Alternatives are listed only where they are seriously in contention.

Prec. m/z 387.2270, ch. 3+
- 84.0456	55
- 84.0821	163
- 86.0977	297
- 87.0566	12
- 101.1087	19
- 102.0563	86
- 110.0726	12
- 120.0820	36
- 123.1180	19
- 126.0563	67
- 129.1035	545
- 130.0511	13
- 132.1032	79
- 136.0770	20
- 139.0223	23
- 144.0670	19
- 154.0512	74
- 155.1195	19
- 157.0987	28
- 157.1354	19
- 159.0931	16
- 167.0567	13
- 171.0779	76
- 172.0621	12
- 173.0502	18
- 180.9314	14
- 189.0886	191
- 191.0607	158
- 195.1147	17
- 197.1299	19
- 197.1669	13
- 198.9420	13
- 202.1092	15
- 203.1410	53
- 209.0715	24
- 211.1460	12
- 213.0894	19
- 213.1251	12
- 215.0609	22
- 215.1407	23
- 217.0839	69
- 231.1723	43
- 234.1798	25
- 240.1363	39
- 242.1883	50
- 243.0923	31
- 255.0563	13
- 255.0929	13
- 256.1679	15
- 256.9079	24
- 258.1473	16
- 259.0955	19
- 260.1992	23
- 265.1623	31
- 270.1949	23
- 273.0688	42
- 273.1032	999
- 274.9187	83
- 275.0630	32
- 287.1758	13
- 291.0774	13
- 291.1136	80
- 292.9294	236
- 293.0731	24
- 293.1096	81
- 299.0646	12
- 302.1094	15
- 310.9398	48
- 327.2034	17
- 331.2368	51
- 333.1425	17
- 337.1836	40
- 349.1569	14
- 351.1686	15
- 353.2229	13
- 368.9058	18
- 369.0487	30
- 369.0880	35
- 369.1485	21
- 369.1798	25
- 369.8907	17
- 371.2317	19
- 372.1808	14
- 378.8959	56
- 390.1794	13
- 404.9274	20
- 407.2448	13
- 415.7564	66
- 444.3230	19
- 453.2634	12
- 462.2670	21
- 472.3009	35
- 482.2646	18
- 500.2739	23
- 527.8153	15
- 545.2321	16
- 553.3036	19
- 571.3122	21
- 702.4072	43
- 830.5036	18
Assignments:
  132.1032 y1
  203.1410 y2
  331.2368 y3
  444.3230 y4
  702.4072 y6
  830.5036 y7
  415.7564 y7++
  472.3009 y8++
  217.0839 b2
  407.2448 y7-NH3++
  527.8153 y9-H2O++
  189.0886 a2
  84.0456 imm E-H2O
  84.0821 imm K-NH3
  86.0977 imm L/I
  101.1087 imm K
  102.0563 imm E
Candidate sequences: {"SELKEEIKAL": "near certain"}
PTMs: none; Explained intensity: 24%; Backbone bonds with an ion: 7 of 9; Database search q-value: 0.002

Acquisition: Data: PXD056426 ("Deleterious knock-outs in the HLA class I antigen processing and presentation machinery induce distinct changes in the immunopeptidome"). Sample organism: Homo sapiens. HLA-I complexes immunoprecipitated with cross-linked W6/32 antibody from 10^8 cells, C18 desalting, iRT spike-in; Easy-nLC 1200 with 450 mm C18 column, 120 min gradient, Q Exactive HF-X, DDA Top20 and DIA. Recorded for this sample: strain: HAP1; material: cultured cells; extract: HLA class I immunopeptides (W6/32 immunoprecipitation). Take into account that no protease digestion was applied to these peptides. Peptide fragmentation: HCD.